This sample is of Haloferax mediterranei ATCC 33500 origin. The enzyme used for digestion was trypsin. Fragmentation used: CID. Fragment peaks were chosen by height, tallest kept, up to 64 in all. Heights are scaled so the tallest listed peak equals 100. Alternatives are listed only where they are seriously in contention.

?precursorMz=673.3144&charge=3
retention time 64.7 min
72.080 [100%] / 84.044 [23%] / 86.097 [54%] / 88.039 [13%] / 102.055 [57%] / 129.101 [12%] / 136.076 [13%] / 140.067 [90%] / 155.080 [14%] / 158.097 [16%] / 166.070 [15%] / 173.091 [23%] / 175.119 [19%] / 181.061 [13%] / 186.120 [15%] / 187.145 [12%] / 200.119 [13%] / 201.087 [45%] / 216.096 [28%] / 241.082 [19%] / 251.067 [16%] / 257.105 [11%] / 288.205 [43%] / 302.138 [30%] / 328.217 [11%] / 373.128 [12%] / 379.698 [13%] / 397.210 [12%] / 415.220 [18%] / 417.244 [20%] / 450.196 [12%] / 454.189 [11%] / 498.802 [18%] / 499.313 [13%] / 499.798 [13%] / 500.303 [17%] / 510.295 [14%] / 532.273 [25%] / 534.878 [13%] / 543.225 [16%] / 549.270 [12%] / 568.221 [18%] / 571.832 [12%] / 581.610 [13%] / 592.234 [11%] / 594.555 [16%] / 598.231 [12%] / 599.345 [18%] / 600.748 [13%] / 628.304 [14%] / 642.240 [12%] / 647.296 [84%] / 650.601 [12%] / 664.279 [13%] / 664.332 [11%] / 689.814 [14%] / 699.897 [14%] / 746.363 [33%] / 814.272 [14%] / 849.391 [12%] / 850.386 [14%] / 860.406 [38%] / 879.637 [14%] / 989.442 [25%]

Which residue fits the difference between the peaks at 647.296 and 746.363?
The match is valine (V): gap 99.067, residue mass 99.068.

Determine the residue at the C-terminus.
Arginine, i.e. R.

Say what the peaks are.
175.119 (y1); 288.205 (y2); 417.244 (y3); 532.273 (y4); 647.296 (y5); 746.363 (y6); 860.406 (y7); 989.442 (y8); 201.087 (b2); 302.138 (b3); 415.220 (b4); 200.119 (y3-H2O 2+); 850.386 (y14-NH3 2+); 397.210 (b4-H2O); 510.295 (b5-H2O); 173.091 (a2); 72.080 (imm(V)); 84.044 (imm(E-H2O)); 86.097 (imm(L/I)); 88.039 (imm(D)); 102.055 (imm(E))

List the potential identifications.
AETLLEENEENVDDELR
Estimated confidence: 99%

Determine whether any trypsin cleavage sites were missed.
No missed sites.

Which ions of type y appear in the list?
y1, y2, y3, y4, y5, y6, y7 and y8.